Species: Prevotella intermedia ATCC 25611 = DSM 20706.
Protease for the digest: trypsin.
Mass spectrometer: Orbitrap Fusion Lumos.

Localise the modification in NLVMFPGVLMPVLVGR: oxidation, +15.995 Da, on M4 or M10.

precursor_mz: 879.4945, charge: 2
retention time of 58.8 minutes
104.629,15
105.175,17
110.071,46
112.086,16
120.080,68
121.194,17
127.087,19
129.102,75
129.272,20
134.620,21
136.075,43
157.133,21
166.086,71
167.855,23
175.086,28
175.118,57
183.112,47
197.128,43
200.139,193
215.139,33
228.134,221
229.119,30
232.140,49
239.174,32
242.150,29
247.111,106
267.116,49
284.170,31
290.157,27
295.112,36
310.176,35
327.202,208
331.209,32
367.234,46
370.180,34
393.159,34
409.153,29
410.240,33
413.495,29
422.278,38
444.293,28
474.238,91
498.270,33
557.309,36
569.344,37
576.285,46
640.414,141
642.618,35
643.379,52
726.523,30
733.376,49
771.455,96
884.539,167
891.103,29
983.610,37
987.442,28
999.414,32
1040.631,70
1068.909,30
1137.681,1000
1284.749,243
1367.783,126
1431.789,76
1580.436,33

The site turns out to be M4: NLVM[Oxidation]FPGVLMPVLVGR. The observation of y8 at 884.539, y11 at 1137.681 and y12 at 1284.749 is consistent with M4 and inconsistent with M10.

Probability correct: 0.99
Annotation: 1137.68: y11, 1284.75: y12, 228.13: b2, 327.20: b3, 200.14: a2, 884.54: y8, 640.41: y6, 1367.78: y13-CH4SO, 247.11: internal-VM[Oxidation], 771.46: y7, 474.24: b4, 1431.79: y13, 1040.63: y10, 120.08: imm F, 175.12: y1, 232.14: y2, 267.12: internal-M[Oxidation]F-CO, 367.23: internal-PGVL, 197.13: internal-PV, 983.61: y9, 569.34: y11 2+, 557.31: b5-CH4SO, 295.11: internal-M[Oxidation]F, 310.18: b3-NH3, 410.24: b4-CH4SO, 331.21: y3, 444.29: y4, 112.09: imm R-NH3